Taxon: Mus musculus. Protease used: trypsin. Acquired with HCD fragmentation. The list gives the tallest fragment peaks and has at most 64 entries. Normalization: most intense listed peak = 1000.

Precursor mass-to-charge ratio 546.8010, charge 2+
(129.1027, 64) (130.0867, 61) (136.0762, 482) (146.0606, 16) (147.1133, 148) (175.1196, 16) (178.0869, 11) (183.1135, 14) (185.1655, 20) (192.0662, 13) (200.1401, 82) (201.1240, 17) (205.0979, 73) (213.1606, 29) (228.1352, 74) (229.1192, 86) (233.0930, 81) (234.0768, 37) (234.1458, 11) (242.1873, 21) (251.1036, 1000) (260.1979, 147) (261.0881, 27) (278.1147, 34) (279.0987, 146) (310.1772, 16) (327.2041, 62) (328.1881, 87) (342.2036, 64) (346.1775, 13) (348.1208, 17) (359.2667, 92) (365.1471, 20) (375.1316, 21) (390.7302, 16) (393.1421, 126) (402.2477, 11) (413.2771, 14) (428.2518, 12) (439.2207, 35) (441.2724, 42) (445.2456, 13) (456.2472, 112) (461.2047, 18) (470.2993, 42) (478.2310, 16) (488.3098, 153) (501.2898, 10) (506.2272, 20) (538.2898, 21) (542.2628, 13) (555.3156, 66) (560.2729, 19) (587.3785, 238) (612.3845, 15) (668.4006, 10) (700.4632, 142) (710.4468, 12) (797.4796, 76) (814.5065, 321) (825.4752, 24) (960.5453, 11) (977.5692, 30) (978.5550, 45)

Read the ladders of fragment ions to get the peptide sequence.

The precursor at m/z 546.8010 with charge 2+ has a neutral mass of 1091.587 Da.

y ions in order from the C-terminus, measured from water plus a proton (19.018):
y1 147.1133: +128.0955 = K
y2 260.1979: +113.0846 = L/I
y3 359.2667: +99.0688 = V
y4 488.3098: +129.0431 = E
y5 587.3785: +99.0687 = V
y6 700.4632: +113.0847 = L/I
y7 814.5065: +114.0433 = N
y8 977.5692: +163.0627 = Y
Taking the last y ion from MH+ leaves 115.03 = a mass that would fit D

Here is the b series, read from the N-terminus and starting from a proton (1.007):
b2 279.0987: +278.0914 = maybe D + Y, or F + M, or M + M(+15.99); order not shown
b3 393.1421: +114.0434 = N
b4 506.2272: +113.0851 = L/I

Putting the steps together: (115.03 Da)YNLVEVLK. This is not a full sequence. Any L could be I.

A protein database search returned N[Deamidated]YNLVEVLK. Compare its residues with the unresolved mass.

Gap 115.03 -> N[Deamidated] (115.027)
Peptide mass: 1091.586 Da (calculated).

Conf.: near certain, 99%
Peaks accounted for: 129.1027 (y1-18), 130.0867 (y1-17), 136.0762 (imm(Y)), 147.1133 (y1), 185.1655 (int LV-28), 200.1401 (int NL-28), 201.1240 (int VE-28), 213.1606 (int LV), 228.1352 (int NL), 229.1192 (int VE), 242.1873 (y2-18), 251.1036 (a2), 260.1979 (y2), 261.0881 (b2-18), 278.1147 (int YN), 279.0987 (b2), 310.1772 (int VEV-18), 327.2041 (int NLV), 328.1881 (int VEV), 342.2036 (int LVE), 359.2667 (y3), 365.1471 (a3), 375.1316 (b3-18), 393.1421 (b3), 441.2724 (int LVEV), 456.2472 (int NLVE), 470.2993 (y4-18), 478.2310 (a4), 488.3098 (y4), 506.2272 (b4), 538.2898 (prec-17^2), 587.3785 (y5), 700.4632 (y6), 797.4796 (y7-17), 814.5065 (y7), 960.5453 (y8-17), 977.5692 (y8)